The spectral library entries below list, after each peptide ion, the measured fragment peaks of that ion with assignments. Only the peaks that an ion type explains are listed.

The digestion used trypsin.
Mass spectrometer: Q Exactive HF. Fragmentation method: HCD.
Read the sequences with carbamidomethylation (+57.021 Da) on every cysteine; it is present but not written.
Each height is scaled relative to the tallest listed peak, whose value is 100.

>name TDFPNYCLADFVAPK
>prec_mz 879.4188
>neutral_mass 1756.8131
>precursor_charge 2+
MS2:
129.10,40 (y1-H2O)
130.09,9 (y1-NH3)
136.08,60 (imm. Y)
147.11,34 (y1)
169.10,11 (internal AP)
184.11,8 (internal PN-CO)
189.09,14 (a2)
212.10,57 (internal PN)
217.08,58 (b2)
226.16,11 (y2-H2O)
244.17,100 (y2)
315.20,52 (y3)
375.17,37 (internal PNY)
535.19,12 (internal PNYC)
561.34,43 (y5)
697.84,43 (y12^2)
747.40,33 (y7)
1020.51,48 (y9)
1183.57,15 (y10)
1394.68,37 (y12)
Estimated probability: 99%

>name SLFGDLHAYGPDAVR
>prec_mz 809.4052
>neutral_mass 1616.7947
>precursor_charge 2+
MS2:
120.08,25 (imm. F)
136.08,2 (imm. Y)
173.13,31 (a2)
175.12,20 (y1)
181.11,2 (internal HA-CO)
201.12,20 (b2)
209.10,8 (internal HA)
251.15,8 (internal LH)
320.12,28 (internal FGD)
322.19,5 (internal LHA)
345.22,39 (y3)
348.19,2 (b3)
405.21,5 (b4)
423.20,4 (internal GDLH)
433.21,2 (internal LFGD)
493.25,30 (y9^2)
502.23,8 (b5-H2O)
520.24,15 (b5)
549.79,8 (y10^2)
557.30,11 (y5)
597.30,2 (y6-NH3)
605.33,6 (a6)
614.33,51 (y6)
633.32,4 (b6)
635.81,8 (y12^2)
709.35,30 (y13^2)
742.39,12 (a7)
752.37,7 (b7-H2O)
770.38,17 (b7)
777.39,72 (y7)
800.40,6 (prec-H2O^2)
800.90,6 (prec-H2O^2 isotope)
813.42,4 (a8)
823.41,2 (b8-H2O)
841.42,16 (b8)
848.42,100 (y8)
968.46,2 (y9-NH3)
969.46,2 (y9-NH3 isotope)
985.49,69 (y9)
1004.48,5 (b9)
1005.48,6 (b9 isotope)
1061.49,2 (b10)
1098.57,15 (y10)
1213.59,7 (y11)
1270.61,25 (y12)
1273.57,4 (b12)
1417.68,13 (y13)
Estimated probability: 99%

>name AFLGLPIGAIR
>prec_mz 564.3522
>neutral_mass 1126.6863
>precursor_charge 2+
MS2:
86.10,48 (imm. L/I)
120.08,36 (imm. F)
143.12,4 (internal LG-CO)
171.11,5 (internal LG)
175.12,10 (y1)
183.15,6 (internal LP-CO)
191.12,42 (a2)
211.14,1 (internal LP)
219.11,33 (b2)
233.16,3 (internal FL-CO)
242.15,11 (internal IGA)
261.16,2 (internal FL)
268.17,3 (internal GLP)
284.20,5 (internal LGL)
313.70,13 (y6^2)
318.18,6 (internal FLG)
332.20,4 (b3)
339.20,5 (internal PIGA)
355.23,3 (internal IGAI)
361.22,7 (a4)
389.22,13 (b4)
399.24,2 (y4-NH3)
416.26,7 (y4)
452.28,1 (internal PIGAI)
529.34,3 (y5)
609.37,6 (y6-NH3)
626.40,100 (y6)
739.48,8 (y7)
796.50,41 (y8)
909.59,17 (y9)
Estimated probability: 99%